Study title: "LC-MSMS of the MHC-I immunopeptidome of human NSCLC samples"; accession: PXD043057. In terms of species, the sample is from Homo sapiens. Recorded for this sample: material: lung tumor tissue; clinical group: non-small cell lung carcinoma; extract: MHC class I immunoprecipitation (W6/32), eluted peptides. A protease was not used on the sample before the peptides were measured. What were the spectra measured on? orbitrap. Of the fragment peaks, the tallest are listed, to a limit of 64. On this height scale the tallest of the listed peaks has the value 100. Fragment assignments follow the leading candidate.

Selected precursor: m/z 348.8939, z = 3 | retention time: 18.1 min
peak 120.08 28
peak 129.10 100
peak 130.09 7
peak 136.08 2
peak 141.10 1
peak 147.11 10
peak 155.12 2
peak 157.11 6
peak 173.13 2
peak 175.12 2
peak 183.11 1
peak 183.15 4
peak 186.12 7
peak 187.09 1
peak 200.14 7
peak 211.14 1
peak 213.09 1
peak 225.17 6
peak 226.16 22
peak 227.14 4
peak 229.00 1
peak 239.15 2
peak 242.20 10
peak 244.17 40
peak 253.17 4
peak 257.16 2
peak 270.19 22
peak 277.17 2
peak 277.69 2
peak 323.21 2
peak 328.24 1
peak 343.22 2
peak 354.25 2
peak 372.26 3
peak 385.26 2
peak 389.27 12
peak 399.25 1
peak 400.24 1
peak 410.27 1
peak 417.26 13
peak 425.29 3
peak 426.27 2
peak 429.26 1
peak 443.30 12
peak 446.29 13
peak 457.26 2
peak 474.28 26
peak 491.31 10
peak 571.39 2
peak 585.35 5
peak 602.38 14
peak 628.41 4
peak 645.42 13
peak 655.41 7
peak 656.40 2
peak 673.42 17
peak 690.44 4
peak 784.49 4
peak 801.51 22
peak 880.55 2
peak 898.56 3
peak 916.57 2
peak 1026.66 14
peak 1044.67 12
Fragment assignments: 147.11 y(1) +K | 244.17 y(2) +P | 372.26 y(3) +K | 443.30 y(4) +A | 571.39 y(5) +K | 628.41 y(6) +G | 270.19 b(2) +RL | 417.26 b(3) +F | 474.28 b(4) +G | 602.38 b(5) +K | 673.42 b(6) +A | 801.51 b(7) +K | 898.56 b(8) +P | 129.10 y(1)-H2O | 130.09 y(1)-NH3 | 226.16 y(2)-H2O | 227.14 y(2)-NH3 | 354.25 y(3)-H2O | 425.29 y(4)-H2O | 426.27 y(4)-NH3 | 277.69 y(5)-NH3^2+ | 253.17 b(2)-NH3 | 399.25 b(3)-H2O | 400.24 b(3)-NH3 | 457.26 b(4)-NH3 | 585.35 b(5)-NH3 | 655.41 b(6)-H2O | 656.40 b(6)-NH3 | 784.49 b(7)-NH3 | 880.55 b(8)-H2O | 242.20 a(2) | 389.27 a(3) | 446.29 a(4) | 645.42 a(6) | 343.22 precursor-NH3^3+ | 1044.67 precursor | 186.12 internal GK | 200.14 internal KA | 257.16 internal GKA | 328.24 internal KAK | 385.26 internal GKAK | 120.08 imm. F
Proposed sequence: RLFGKAKPK
Probability correct: 0.99
Molecular formula: C49H85N15O10
Mass error: -0.5 ppm
Share of listed intensity explained: 87%
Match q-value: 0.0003
Species: Homo sapiens
Precursor neutral mass: 1043.660 Da